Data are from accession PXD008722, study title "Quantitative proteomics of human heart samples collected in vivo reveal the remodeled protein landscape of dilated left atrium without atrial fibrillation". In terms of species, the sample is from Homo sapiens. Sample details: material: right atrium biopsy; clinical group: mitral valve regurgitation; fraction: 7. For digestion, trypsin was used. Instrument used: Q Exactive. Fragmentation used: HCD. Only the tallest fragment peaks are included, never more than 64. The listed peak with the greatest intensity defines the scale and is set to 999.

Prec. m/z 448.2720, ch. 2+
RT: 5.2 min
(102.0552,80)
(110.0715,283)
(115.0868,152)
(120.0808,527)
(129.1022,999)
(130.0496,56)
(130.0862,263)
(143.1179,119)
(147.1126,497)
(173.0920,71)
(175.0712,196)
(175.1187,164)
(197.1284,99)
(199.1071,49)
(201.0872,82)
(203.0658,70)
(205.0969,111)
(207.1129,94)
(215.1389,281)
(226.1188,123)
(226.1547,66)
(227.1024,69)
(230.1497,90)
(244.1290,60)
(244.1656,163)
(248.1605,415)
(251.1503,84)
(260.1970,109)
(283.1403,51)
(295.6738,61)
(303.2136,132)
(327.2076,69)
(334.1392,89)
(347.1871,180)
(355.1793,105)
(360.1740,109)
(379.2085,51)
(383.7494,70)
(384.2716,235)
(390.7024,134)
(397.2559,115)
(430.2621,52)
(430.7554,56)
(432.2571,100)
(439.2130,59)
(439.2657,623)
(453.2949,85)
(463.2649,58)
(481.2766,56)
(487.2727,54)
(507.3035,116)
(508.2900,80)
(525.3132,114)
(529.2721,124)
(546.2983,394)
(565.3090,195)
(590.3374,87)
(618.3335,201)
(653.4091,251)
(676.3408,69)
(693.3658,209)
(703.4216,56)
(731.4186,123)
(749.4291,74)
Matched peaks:
y1 147.1126
y2 260.1970
y3 397.2559
y4 525.3132
y5 653.4091
y5 2+ 327.2076
y6 2+ 383.7494
b6 749.4291
y1-H2O 129.1022
y1-NH3 130.0862
y4-H2O 507.3035
y4-NH3 508.2900
b4-H2O 481.2766
b5-H2O 618.3335
b6-H2O 731.4186
a1 102.0552
a2 215.1389
precursor-H2O 2+ 439.2657
QHL internal 379.2085
immonium H 110.0715
Assignment: EIKQHLK
Match confidence: very high
Molecular formula: C40H70N12O11 | Precursor mass error: +0.8 ppm | Cleavages seen: 6 of 6 | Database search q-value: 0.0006 | Protein match: Nucleoporin p54 (NUP54, Q7Z3B4) | Residues: 462-468 | Residues whose order the peaks leave open: none